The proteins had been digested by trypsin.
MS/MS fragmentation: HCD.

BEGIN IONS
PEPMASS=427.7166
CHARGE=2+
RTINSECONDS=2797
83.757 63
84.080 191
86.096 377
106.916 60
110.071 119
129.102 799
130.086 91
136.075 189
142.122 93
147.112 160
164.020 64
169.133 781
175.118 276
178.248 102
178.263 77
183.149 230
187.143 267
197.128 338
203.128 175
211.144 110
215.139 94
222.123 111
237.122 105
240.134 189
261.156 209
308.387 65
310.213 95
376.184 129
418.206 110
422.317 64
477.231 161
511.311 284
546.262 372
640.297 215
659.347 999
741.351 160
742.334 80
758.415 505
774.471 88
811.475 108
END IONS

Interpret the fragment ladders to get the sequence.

The precursor has m/z 427.7166 and charge 2+, which gives a neutral mass of 853.419 Da.

y ladder as read from the C-terminus, with water plus a proton (19.018) as the base:
y1 147.112: +128.094 = K
y2 261.156: +114.044 = N
y3 376.184: +115.028 = D
y4 477.231: +101.047 = T
y5 640.297: +163.066 = Y
y6 741.351: +101.054 = T
Whole peptide (MH+) minus the last y ion: 113.07 = L/I

Assigned peptide LTYTDNK, theoretical mass 853.418 Da. The ladders do not distinguish L from I.

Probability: 99%
Peaks accounted for:
129.10 → y1-H2O
86.10 → imm L/I
197.13 → b2-H2O
187.14 → a2
640.30 → y5
261.16 → y2
84.08 → imm K-NH3
136.08 → imm Y
477.23 → y4
741.35 → y6
147.11 → y1
376.18 → y3
215.14 → b2
130.09 → y1-NH3